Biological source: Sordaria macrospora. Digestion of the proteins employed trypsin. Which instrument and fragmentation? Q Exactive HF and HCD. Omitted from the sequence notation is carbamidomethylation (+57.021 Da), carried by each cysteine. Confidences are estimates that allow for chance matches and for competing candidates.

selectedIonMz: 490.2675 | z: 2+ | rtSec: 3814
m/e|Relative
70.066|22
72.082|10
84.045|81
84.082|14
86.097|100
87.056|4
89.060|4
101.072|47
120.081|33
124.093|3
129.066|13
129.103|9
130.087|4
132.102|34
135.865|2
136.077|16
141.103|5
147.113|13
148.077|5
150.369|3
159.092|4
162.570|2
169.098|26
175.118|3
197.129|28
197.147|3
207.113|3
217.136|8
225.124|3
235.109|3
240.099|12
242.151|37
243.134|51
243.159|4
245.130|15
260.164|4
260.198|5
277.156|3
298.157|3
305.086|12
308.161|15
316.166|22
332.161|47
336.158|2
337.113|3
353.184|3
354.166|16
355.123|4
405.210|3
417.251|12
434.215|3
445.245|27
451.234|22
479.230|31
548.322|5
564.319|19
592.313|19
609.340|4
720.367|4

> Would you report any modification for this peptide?
No, nothing to report.

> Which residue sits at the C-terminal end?
L/I = leucine or isoleucine.

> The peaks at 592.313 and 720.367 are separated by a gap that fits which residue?
The residue mass of glutamine (Q) is 128.059, which matches the gap of 128.054.

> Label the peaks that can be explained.
y1 (132.102); y2 (260.164); b2 (245.130); b3 (316.166); b4 (479.230); b5 (592.313); b6 (720.367); y2-18 (242.151); y2-17 (243.134); b3-18 (298.157); a2 (217.136); a4 (451.234); a5 (564.319); internal PAY (332.161); internal PAYL (445.245); P immonium (70.066); Q-17 immonium (84.045); L/I immonium (86.097); Q immonium (101.072); F immonium (120.081); Y immonium (136.077)

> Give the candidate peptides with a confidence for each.
  FPAYLQQL | 0.99

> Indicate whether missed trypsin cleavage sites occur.
Zero.